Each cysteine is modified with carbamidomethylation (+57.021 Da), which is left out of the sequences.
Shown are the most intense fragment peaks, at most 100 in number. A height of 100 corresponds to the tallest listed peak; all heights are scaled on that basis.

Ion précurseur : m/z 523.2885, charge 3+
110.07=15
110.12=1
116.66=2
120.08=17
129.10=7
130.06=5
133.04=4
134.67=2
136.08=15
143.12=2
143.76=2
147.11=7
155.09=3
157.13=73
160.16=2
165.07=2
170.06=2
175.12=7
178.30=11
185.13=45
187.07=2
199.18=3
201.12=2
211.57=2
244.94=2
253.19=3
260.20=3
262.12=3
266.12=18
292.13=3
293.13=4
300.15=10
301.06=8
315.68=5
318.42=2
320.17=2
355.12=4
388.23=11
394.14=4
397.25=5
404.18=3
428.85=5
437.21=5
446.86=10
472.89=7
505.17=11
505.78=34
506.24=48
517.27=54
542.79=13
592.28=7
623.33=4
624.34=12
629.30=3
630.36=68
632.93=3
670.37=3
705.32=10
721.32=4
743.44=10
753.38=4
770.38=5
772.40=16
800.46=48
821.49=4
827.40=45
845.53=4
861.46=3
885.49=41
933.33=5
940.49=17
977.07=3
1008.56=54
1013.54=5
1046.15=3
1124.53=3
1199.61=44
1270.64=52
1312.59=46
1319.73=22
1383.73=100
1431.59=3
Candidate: ALLADAQLM[Oxidation]LDHLK
Reliability: 0.99
Alternative assignments: none
Mods: oxidation on M9; Monoisotopic mass: 1566.8440 Da; Backbone bonds with an ion: 10 of 13; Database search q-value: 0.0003; From protein: Unconventional myosin-XVIIIa (MYO18A, Q92614); Taxon: Homo sapiens
Labelled peaks: 110.07 = immonium H, 129.10 = y1-H2O, 147.11 = y1, 157.13 = a2, 185.13 = b2, 260.20 = y2, 300.15 = internal LAD, 397.25 = y3, 542.79 = y9²⁺, 772.40 = y6, 885.49 = y7, 1013.54 = y8, 1199.61 = y10, 1270.64 = y11, 1319.73 = y12-CH4SO, 1383.73 = y12

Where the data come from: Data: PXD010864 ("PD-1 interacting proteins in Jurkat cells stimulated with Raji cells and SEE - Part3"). Sample species: Homo sapiens. Conditions of this sample: strain: Jurkat T cells with Raji B cells; material: cell lysate; extract: Strep-Tactin affinity purification of PD-1 complexes. Proteolysis was carried out with trypsin. What were the spectra measured on? Orbitrap Fusion Lumos. Peaks come from MaxQuant's processed lists, in which most multiply charged fragments are given as 1+.